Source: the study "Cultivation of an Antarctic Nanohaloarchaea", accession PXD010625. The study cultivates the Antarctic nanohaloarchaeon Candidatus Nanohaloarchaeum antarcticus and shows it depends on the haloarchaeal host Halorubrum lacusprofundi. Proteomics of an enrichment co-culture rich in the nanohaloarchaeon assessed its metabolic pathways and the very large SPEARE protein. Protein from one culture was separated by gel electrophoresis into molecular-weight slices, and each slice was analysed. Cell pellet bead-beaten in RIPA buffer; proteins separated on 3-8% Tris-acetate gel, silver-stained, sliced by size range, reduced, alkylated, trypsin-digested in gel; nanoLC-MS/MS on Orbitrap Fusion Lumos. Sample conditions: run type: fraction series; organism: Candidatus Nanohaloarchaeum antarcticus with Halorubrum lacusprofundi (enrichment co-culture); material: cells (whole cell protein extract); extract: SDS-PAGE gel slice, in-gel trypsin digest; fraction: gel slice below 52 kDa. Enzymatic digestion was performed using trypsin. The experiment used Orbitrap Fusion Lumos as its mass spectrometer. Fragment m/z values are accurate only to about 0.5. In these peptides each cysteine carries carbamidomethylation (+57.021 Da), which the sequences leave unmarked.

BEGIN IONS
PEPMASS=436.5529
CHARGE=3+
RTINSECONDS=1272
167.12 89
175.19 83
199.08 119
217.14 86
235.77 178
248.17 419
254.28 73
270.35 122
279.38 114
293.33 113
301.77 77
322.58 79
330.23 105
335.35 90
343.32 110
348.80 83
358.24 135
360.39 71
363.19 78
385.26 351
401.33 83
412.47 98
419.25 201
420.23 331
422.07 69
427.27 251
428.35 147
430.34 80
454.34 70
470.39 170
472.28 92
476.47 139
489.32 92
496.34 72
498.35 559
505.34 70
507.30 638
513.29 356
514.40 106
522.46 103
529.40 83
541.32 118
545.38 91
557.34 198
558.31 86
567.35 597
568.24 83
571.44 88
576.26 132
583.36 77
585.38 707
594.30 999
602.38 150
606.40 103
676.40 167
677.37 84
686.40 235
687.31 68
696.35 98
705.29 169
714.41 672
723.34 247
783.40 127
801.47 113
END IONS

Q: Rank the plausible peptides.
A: LRDLSESSGDTK
Confidence: 0.99

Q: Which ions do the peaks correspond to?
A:
248.17 y2+
254.28 y5++
293.33 b5++
363.19 y3+
385.26 b3+
401.33 b7++
420.23 y4+
498.35 b4+
507.30 y5+
557.34 a5+
567.35 b5-H2O+
568.24 b5-H2O+ 13C
585.38 b5+
594.30 y6+
696.35 b6-H2O+
714.41 b6+
723.34 y7+
783.40 b7-H2O+
801.47 b7+

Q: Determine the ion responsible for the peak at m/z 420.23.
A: The m/z 420.23 peak is y4+, meaning the last 4 residues (GDTK), charge 1+.

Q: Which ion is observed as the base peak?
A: Ion: y6+. m/z: 594.30. Corresponds to the last 6 residues (SSGDTK), charge 1+.

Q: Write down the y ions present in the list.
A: y2, y3, y4, y5, y6 and y7.

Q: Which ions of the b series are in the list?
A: b3, b4, b5, b6 and b7.